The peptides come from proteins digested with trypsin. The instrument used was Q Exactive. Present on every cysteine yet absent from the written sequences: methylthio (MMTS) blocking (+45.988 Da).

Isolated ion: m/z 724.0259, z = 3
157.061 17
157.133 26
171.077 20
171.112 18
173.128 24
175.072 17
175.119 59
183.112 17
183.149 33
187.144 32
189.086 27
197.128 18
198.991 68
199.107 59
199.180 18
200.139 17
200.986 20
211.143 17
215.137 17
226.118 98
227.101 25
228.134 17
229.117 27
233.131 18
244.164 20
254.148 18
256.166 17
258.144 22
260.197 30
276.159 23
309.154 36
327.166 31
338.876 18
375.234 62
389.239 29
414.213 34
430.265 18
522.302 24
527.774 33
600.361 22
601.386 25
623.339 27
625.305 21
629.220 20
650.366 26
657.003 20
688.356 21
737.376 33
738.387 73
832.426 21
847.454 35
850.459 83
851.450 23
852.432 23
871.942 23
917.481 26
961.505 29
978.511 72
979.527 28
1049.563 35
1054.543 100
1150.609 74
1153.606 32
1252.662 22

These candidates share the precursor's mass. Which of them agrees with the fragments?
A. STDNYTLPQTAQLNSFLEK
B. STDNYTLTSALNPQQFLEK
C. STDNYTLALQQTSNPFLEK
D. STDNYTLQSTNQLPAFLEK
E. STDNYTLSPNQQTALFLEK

A; STDNYTLPQTAQLNSFLEK.

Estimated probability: 99%
Identified fragments: b2-H2O (171.077); b2 (189.086); y2-H2O (258.144); y2 (276.159); internal PQT-H2O (309.154); internal PQT (327.166); y3 (389.239); y5 (623.339); y12++ (688.356); y6 (737.376); y7 (850.459); y8-NH3 (961.505); y8 (978.511); y9 (1049.563); y10 (1150.609)